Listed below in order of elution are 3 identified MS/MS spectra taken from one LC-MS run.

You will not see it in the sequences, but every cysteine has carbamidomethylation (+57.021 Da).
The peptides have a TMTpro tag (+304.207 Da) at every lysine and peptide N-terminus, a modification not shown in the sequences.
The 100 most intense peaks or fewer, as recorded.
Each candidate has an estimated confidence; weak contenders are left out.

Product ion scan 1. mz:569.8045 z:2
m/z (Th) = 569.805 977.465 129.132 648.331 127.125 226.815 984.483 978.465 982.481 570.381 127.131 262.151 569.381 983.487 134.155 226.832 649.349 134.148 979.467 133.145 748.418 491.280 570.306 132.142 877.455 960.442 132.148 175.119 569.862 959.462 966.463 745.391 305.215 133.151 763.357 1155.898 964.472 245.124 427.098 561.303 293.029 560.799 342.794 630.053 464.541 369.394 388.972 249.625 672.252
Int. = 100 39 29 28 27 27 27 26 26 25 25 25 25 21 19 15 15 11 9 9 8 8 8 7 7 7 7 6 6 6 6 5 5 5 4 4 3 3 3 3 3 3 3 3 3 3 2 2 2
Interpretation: ADSAVESR (prob. 0.99)
Modifications: only the fixed ones
Mass error: -0.5 ppm
Protein match: (2Fe-2S) ferredoxin domain-containing protein (Bd2920, Q6MJ63)
Species: Bdellovibrio bacteriovorus
Residues the ladder does not order: none
Assignments: 569.805 = parent^2+; 129.132 = reporter ion; 648.331 = y6; 127.125 = reporter ion; 127.131 = reporter ion; 262.151 = y2; 134.155 = reporter ion; 649.349 = b4; 134.148 = reporter ion; 133.145 = reporter ion; 748.418 = b5; 491.280 = b2; 570.306 = parent^2+ M+1; 132.142 = reporter ion; 877.455 = b6; 132.148 = reporter ion; 175.119 = y1; 305.215 = whole tag; 133.151 = reporter ion; 763.357 = y7; 245.124 = y2-NH3; 561.303 = y5; 560.799 = parent-H2O^2+

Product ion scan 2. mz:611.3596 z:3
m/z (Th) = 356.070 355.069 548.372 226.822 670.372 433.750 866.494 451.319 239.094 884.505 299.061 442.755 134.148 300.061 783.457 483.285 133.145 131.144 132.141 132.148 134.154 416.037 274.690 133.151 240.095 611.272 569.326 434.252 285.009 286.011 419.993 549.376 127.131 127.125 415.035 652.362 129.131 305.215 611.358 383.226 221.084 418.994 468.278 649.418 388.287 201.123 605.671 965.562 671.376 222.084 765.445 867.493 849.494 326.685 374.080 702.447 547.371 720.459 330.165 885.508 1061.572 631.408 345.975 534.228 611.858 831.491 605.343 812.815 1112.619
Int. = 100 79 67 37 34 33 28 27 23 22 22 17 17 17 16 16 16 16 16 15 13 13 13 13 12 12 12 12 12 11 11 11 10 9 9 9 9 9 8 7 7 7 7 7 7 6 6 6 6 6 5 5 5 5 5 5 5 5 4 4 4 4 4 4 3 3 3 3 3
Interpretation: YTTITVEATPK (prob. 0.99)
Modifications: only the fixed ones
Mass error: -1.0 ppm
Protein match: Putative flp pilus assembly protein CpaB (CpaB, Q6MRH1)
Species: Bdellovibrio bacteriovorus
Residues the ladder does not order: none
Assignments: 548.372 = y2; 670.372 = b3; 866.494 = b5-H2O; 451.319 = y1; 884.505 = b5; 134.148 = reporter ion; 783.457 = b4; 133.145 = reporter ion; 131.144 = reporter ion; 132.141 = reporter ion; 132.148 = reporter ion; 134.154 = reporter ion; 274.690 = y2^2+; 133.151 = reporter ion; 569.326 = b2; 549.376 = y2 M+1; 127.131 = reporter ion; 127.125 = reporter ion; 652.362 = b3-H2O; 129.131 = reporter ion; 305.215 = whole tag; 611.358 = parent^3+; 468.278 = b1; 649.418 = y3; 965.562 = b6-H2O; 671.376 = b3 M+1; 765.445 = b4-H2O; 867.493 = b5-H2O M+1; 849.494 = y5; 702.447 = y4-H2O; 720.459 = y4; 330.165 = internal TVE; 885.508 = b5 M+1; 631.408 = y3-H2O; 831.491 = y5-H2O; 1112.619 = b7

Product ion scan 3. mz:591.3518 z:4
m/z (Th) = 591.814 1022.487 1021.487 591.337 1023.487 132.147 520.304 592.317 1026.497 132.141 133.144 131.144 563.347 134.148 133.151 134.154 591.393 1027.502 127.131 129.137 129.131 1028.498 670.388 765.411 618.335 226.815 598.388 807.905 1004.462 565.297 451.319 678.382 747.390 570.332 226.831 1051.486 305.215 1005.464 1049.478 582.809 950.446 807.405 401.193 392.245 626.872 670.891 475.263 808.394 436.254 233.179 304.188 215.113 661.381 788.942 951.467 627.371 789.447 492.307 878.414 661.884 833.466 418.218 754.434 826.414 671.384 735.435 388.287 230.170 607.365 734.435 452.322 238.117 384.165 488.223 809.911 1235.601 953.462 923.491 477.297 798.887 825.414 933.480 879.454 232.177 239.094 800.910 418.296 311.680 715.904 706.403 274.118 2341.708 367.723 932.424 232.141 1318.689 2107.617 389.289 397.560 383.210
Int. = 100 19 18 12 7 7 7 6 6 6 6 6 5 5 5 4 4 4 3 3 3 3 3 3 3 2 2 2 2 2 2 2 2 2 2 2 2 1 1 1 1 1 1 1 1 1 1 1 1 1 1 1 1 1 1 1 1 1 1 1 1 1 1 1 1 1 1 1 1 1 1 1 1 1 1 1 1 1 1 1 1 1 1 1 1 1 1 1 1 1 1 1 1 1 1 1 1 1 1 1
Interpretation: SKEGEISPASAVFK (prob. 0.90)
Modifications: only the fixed ones
Mass error: +2.3 ppm
Protein match: FecR protein domain-containing protein (Bd3031, Q6MIW4)
Species: Bdellovibrio bacteriovorus
Residues the ladder does not order: K2-E3, G4-E5, P8-A9, S10-A11
Assignments: 132.147 = reporter ion; 132.141 = reporter ion; 133.144 = reporter ion; 131.144 = reporter ion; 134.148 = reporter ion; 133.151 = reporter ion; 134.154 = reporter ion; 127.131 = reporter ion; 129.137 = reporter ion; 129.131 = reporter ion; 670.388 = b7^2+; 598.388 = y2; 451.319 = y1; 570.332 = b5^2+; 305.215 = whole tag; 392.245 = b1; 626.872 = b6^2+; 670.891 = b7^2+ M+1; 661.381 = b7-H2O^2+; 788.942 = b10-H2O^2+; 627.371 = b6^2+ M+1; 789.447 = b10-H2O^2+ M+1; 661.884 = b7-H2O^2+ M+1; 833.466 = b11^2+; 754.434 = b9^2+; 452.322 = y1 M+1; 477.297 = b3^2+

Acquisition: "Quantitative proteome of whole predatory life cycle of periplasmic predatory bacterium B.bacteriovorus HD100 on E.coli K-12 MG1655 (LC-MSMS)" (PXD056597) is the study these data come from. The sample material stems from Bdellovibrio bacteriovorus HD100. The proteins had been digested by trypsin. Instrument | Orbitrap Fusion Lumos.